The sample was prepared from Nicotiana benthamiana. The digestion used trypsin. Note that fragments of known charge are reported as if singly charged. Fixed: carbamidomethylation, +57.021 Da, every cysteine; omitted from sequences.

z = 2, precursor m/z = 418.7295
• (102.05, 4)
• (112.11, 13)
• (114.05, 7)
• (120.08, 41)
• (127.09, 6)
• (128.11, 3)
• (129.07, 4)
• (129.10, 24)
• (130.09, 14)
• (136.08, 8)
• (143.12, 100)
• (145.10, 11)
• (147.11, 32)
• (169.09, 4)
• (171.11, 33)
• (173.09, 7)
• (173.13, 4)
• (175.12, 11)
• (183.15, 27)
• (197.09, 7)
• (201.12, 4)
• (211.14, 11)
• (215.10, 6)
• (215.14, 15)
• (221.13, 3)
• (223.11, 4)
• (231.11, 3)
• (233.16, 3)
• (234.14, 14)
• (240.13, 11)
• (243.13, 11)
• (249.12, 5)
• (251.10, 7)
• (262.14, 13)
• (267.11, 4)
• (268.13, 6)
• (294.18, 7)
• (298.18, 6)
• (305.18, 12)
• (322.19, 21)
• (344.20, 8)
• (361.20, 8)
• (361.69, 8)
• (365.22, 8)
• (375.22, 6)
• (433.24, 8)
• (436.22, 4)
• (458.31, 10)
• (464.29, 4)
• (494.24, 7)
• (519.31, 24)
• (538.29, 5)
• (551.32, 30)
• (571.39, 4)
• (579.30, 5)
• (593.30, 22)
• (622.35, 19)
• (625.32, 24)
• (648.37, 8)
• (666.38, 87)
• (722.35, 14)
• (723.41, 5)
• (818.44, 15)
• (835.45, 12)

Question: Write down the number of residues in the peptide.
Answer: 8 amino acid residues.

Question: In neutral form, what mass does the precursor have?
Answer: Computed: 835.444 Da. Method: (m/z − 1.00728) × 2.

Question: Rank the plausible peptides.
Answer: [Acetyl]-ATASVAFK
Reliability: 99%
Alternatives: -

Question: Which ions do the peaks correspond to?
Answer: {"120.08": "F immonium", "147.11": "y1", "551.32": "y5", "129.10": "y1-H2O", "622.35": "y6", "130.09": "y1-NH3", "365.22": "y3", "114.05": "b1", "294.18": "y2", "197.09": "b2-H2O", "268.13": "b3-H2O", "215.10": "b2", "464.29": "y4"}

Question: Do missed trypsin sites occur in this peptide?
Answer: Missed cleavages: none.

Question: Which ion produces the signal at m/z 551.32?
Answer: Assignment for m/z 551.32: y5, i.e. the last 5 residues (SVAFK), charge 1+.

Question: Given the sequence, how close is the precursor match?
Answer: Calculated m/z: 418.7293; error: +0.6 ppm.